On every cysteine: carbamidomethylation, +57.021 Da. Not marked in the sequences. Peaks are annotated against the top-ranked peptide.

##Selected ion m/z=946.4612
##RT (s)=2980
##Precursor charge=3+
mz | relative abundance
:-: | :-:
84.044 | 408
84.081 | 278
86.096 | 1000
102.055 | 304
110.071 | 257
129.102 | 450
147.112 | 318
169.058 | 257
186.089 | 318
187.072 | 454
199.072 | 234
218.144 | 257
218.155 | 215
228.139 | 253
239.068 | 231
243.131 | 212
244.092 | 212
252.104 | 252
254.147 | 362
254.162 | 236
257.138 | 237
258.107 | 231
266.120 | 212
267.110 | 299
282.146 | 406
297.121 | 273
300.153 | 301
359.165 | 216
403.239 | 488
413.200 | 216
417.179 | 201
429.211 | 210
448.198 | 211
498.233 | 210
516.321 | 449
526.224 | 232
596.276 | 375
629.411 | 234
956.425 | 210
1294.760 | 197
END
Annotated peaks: 147.112 y1, 218.155 y2, 403.239 y4, 516.321 y5, 629.411 y6, 1294.760 y12, 187.072 b2, 300.153 b3, 429.211 b4, 129.102 y1-18, 169.058 b2-18, 282.146 b3-18, 526.224 b5-17, 596.276 b6-18, 102.055 a1, 186.089 internal-NA, 228.139 internal-LN, 359.165 internal-QET, 413.200 internal-FHQ, 84.044 imm. E-18, 84.081 imm. K-17, 86.096 imm. L/I, 110.071 imm. H
Possible peptides:
- EGLENAQESM(+15.99)QYFHQETGLLLNAAK | 90%
Calculated mass: 2836.3338 Da | Precursor error: +9.9 ppm | Matched intensity: 66% | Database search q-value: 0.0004 | Observed mass: 2836.362 Da

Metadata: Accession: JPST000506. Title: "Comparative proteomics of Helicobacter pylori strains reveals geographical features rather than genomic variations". Conditions of this sample: organism: Helicobacter pylori. Digestion was done with trypsin.